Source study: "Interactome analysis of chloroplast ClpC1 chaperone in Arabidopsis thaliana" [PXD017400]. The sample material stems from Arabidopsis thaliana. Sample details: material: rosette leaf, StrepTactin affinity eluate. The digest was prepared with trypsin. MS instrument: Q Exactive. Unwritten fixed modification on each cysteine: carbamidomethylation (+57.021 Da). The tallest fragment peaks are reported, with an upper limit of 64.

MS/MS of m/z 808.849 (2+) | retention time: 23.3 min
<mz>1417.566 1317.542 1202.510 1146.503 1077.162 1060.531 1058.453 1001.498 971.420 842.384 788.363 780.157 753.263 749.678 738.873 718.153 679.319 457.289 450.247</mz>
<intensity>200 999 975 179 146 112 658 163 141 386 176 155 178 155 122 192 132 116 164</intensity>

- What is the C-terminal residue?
  R, that is, arginine.

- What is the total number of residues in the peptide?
  Residue count: 14.

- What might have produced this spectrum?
  AEVDGSSEYNDFQR
Match confidence: confident, 99%

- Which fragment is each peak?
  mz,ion
1317.542,y11
1202.510,y10
1058.453,y8
842.384,y6
450.247,y3
971.420,y7
679.319,y5

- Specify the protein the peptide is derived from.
  Probable inactive purple acid phosphatase 1 (PAP1, Q9LMX4), residues 299 to 312; the same sequence is also encoded elsewhere (other genes: 3).

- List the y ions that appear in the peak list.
  y3, y5, y6, y7, y8, y10 and y11.